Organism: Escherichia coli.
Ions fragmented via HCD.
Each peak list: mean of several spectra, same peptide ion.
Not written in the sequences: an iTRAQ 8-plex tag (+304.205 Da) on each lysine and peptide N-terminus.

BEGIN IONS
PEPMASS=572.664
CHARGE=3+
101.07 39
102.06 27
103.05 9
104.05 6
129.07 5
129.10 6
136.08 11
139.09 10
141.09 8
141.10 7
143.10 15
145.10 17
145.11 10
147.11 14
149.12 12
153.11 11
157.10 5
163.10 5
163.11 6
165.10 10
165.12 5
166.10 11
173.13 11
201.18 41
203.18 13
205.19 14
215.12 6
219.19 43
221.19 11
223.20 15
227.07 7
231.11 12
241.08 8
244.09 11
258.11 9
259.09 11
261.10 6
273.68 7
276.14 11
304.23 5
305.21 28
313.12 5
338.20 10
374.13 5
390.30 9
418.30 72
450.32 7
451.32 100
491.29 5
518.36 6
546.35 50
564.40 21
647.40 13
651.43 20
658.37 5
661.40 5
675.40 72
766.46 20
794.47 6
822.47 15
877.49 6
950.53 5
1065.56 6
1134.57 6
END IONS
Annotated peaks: 101.07 [imm Q] | 102.06 [imm E] | 244.09 [internal QD] | 258.11 [internal QE] | 276.14 [internal FQ] | 305.21 [cleaved tag] | 390.30 [a1] | 418.30 [b1] | 451.32 [y1] | 518.36 [a2] | 546.35 [b2] | 564.40 [y2] | 647.40 [a3] | 651.43 [y3] | 658.37 [b3-NH3] | 675.40 [b3] | 766.46 [y4] | 794.47 [a4] | 822.47 [b4] | 877.49 [y5-NH3] | 950.53 [b5] | 1065.56 [b6] | 1134.57 [b7-H2O]
Sequence: LQEFQDSLK
How sure: very high
Close rivals: none found
Modifications: only the fixed ones; Monoisotopic mass: 1714.9715 Da; Bonds covered: 8 of 8; Residues whose order the peaks leave open: none